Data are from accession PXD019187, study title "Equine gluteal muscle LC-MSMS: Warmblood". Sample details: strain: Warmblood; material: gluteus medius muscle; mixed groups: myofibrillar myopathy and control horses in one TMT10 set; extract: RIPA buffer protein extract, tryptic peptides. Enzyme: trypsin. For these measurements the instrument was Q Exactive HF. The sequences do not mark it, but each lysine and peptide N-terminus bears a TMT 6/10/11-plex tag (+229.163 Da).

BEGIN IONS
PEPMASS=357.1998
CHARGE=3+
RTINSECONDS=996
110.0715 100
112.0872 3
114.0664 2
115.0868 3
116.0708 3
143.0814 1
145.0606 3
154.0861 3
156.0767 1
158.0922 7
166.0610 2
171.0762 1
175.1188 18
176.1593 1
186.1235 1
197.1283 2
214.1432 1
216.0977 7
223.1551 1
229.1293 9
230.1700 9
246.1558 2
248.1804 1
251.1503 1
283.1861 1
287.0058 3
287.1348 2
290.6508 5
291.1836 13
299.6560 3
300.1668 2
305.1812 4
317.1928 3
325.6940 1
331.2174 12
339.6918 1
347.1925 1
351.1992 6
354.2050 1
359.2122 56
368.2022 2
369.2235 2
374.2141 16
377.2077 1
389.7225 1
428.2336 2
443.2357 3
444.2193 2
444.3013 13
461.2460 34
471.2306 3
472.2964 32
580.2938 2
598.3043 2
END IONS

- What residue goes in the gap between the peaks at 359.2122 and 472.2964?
  The residue mass of leucine or isoleucine (L/I) is 113.0841, which matches the gap of 113.0842.

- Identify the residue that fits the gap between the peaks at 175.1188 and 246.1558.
  They sit 71.0370 apart, and that matches alanine (A) (residue mass 71.0371).

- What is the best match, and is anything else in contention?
  ELHSGAAR - 99%

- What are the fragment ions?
  175.1188 (y(1)) | 246.1558 (y(2)) | 317.1928 (y(3)) | 374.2141 (y(4)) | 461.2460 (y(5)) | 598.3043 (y(6)) | 299.6560 (y(6)++) | 359.2122 (b(1)) | 472.2964 (b(2)) | 305.1812 (b(3)++) | 377.2077 (b(5)++) | 158.0922 (y(1)-NH3) | 229.1293 (y(2)-NH3) | 300.1668 (y(3)-NH3) | 443.2357 (y(5)-H2O) | 444.2193 (y(5)-NH3) | 580.2938 (y(6)-H2O) | 290.6508 (y(6)-H2O++) | 347.1925 (y(7)-H2O++) | 339.6918 (b(4)-H2O++) | 368.2022 (b(5)-H2O++) | 331.2174 (a(1)) | 444.3013 (a(2)) | 351.1992 (p-H2O+++) | 115.0868 (internal AA-CO) | 143.0814 (internal AA) | 145.0606 (internal SG) | 216.0977 (internal SGA) | 223.1551 (internal LH-CO) | 251.1503 (internal LH) | 287.1348 (internal SGAA) | 110.0715 (H immonium) | 112.0872 (R-NH3 immonium) | 230.1700 (whole tag)

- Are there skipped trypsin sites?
  Missed sites: 0.

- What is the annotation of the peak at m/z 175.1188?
  You are looking at y(1) at m/z 175.1188, which corresponds to the last residue (R), charge 1+.